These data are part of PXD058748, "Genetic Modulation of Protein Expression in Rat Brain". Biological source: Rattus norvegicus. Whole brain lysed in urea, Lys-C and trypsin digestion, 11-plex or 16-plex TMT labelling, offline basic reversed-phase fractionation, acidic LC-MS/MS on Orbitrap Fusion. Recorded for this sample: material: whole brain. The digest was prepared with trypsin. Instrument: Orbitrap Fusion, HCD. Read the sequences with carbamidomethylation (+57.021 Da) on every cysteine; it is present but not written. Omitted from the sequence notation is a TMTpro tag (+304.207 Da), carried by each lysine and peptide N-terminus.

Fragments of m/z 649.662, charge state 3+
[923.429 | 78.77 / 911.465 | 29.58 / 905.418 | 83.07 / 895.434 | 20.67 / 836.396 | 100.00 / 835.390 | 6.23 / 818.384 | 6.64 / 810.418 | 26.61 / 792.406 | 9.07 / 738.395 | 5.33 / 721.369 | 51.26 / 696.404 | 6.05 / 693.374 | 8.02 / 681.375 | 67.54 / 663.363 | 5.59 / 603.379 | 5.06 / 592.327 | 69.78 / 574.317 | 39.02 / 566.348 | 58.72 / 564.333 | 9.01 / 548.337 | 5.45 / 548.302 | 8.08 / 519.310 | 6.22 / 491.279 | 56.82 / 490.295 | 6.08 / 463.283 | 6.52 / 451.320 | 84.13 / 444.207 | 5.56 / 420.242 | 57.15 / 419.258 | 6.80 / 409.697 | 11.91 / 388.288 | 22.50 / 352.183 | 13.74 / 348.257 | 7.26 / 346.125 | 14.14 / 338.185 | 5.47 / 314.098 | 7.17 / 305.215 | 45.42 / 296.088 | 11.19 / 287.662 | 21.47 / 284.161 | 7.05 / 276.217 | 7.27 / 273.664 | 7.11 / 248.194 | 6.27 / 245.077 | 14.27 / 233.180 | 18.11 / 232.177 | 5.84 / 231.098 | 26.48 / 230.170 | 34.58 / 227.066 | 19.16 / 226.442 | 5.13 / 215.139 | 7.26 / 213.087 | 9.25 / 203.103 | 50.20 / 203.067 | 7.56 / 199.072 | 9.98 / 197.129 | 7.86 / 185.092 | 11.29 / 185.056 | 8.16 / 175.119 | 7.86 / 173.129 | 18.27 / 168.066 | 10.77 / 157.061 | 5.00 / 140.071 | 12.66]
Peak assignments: {"y1+": 451.320, "y2+": 566.348, "y3+": 681.375, "y4+": 810.418, "y5+": 911.465, "b1+": 420.242, "b2+": 491.279, "b3+": 592.327, "b4+": 721.369, "b5+": 836.396, "b6+": 923.429, "y2-H2O+": 548.337, "y3-H2O+": 663.363, "y4-H2O+": 792.406, "b3-H2O+": 574.317, "b5-H2O+": 818.384, "b6-H2O+": 905.418, "a2+": 463.283, "a3+": 564.333, "a4+": 693.374, "a6+": 895.434, "internal DS-H2O": 185.056, "internal IT-H2O": 197.129, "internal DS": 203.067, "internal TE-CO": 203.103, "internal TE-H2O": 213.087, "internal IT": 215.139, "internal ED-H2O": 227.066, "internal TE": 231.098, "internal ED": 245.077, "internal TED": 346.125, "tag ion": 305.215}
Peptide: DATEDSITEDDK (99%)
Mods: only the fixed ones | Molecular formula: C68[13C]14H133N15[15N]4O34 | Precursor neutral mass: 1945.964 Da